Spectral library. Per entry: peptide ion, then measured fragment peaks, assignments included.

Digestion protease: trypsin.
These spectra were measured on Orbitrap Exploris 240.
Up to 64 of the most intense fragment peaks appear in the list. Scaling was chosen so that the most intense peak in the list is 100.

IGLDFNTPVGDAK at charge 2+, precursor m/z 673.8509
168.401 6
171.113 31 b(2)
177.103 5
203.084 37
216.097 5 int. NT
218.150 25 y(2)
227.819 44
229.118 12 int. LD
235.108 6 int. DF-CO
239.175 5
248.386 5
262.118 8 int. FN
263.102 8 int. DF
284.197 7 b(3)
286.140 16 int. GLD
303.757 6
369.177 13 int. PVGD
390.198 27 y(4)
399.224 21 b(4)
433.209 10 int. GLDF
440.215 9 int. PVGDA
478.193 7 int. DFNT
523.254 6 y(10)-H2O++
565.509 6
586.319 100 y(6)
669.353 10 y(7)-H2O
687.366 25 y(7)
784.380 9 y(8)-NH3
801.409 34 y(8)
948.477 31 y(9)
1046.495 9
1063.503 54 y(10)
1176.604 7
1177.593 10
1177.917 5
1233.606 30 y(12)
Probability: 99%

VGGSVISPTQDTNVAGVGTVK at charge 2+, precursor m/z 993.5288
203.086 6
213.160 5 int. VI
214.119 6 b(3)
226.119 5
227.812 4
227.827 5
246.181 4 y(2)
255.145 7
273.156 9 a(4)
282.182 4
283.140 41 b(4)-H2O
301.151 39 b(4)
325.189 5
335.135 4
337.187 4
352.162 8
354.214 11
355.196 7
369.213 6
370.172 7
372.225 23 a(5)
382.209 28 b(5)-H2O
386.240 9 y(4)-H2O
396.224 14
400.219 29 b(5)
404.251 19 y(4)
414.235 14
424.219 5
434.204 4
442.194 5 int. PTQD
450.272 4
451.230 19
467.299 4
468.281 5
469.241 10
483.257 5
485.309 11 y(5)-H2O
495.293 9 b(6)-H2O
503.319 5 y(5)
513.302 6 b(6)
529.226 4
560.340 26 y(6)
564.314 4
582.325 7 b(7)-H2O
631.377 30 y(7)
693.865 14 y(14)++
730.443 7 y(8)
737.379 10 y(15)++
756.351 7
827.387 4
843.384 6
844.491 8 y(9)
945.536 20 y(10)
983.479 6
1060.562 15 y(11)
1070.515 5
1171.607 4
1188.626 7 y(12)
1289.671 9 y(13)
1368.714 9 y(14)-H2O
1386.724 100 y(14)
1455.743 9 y(15)-H2O
1473.756 81 y(15)
1586.839 24 y(16)
Probability: 99%

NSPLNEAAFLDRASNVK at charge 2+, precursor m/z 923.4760
152.025 13
175.119 15
177.128 16
178.212 14
203.084 97
227.823 100
230.736 13
251.760 15
271.789 14
282.108 14 b(3)-NH3
345.544 16
433.031 14
614.265 18
652.333 14 y(12)-NH3++
674.400 20 y(6)
700.357 21 b(13)++
749.391 71
814.919 17
822.939 66 y(15)++
827.916 19
864.587 14
866.456 17 y(16)++
914.965 21 precursor-NH3++
1049.582 25 y(9)
1120.617 27 y(10)
1162.620 24
1191.652 34 y(11)
1263.837 15
1347.701 21
1434.741 32 y(13)
1748.252 16
Probability: 99%